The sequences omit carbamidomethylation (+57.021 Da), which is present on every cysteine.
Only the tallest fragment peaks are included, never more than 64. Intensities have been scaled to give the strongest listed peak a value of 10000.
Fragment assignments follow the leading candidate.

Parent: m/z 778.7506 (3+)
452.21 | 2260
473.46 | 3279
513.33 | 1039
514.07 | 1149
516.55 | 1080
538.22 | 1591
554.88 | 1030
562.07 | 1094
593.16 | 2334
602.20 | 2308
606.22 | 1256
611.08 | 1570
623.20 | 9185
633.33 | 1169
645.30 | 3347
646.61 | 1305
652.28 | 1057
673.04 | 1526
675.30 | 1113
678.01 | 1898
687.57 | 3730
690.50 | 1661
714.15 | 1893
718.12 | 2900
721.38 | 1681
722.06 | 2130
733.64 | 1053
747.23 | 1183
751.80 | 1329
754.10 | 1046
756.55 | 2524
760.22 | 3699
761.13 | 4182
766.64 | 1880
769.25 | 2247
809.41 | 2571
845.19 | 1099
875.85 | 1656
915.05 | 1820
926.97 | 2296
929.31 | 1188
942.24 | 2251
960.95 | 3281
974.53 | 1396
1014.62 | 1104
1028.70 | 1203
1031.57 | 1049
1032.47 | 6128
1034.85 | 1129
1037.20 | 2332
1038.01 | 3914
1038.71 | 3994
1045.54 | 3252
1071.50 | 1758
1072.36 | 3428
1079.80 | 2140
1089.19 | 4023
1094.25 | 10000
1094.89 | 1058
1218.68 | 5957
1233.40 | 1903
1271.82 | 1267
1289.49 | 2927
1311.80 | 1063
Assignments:
718.12,y(6)
1032.47,y(9) +AEN
1218.68,y(11) +EG
1289.49,y(12) +A
645.30,y(12)^2
675.30,b(6)
1045.54,b(10)
623.20,b(12)^2 +AE
687.57,b(14)^2 +GA
751.80,b(15)^2 +E
1038.01,b(20)^2
1094.25,b(21)^2 +L
1071.50,y(10)-H2O
Proposed peptide: SAIKKFEAAVAEGAENSEELLK (0.99)
Modifications: none | Calculated mass: 2333.2115 Da | Error: +7.9 ppm | Intensity explained: 37% | Cleavages seen: 10 of 21 | Protein match: Small ribosomal subunit protein bS20 (rpsT, A0A2T5IRE7) | Residues: 30-51 | Observed mass: 2333.230 Da

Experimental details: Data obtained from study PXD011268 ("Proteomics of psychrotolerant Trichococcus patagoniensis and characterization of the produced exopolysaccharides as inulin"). Species: Trichococcus patagoniensis. Sample details: strain: DSM 18806T; material: cells; treatment: growth at 0 °C; extract: French press lysate, in-gel tryptic digest; fraction: gel slice d. The proteins were cleaved with trypsin. Instrument: LTQ Orbitrap, CID. Fragments were measured at unit resolution, so match them within 0.5 m/z.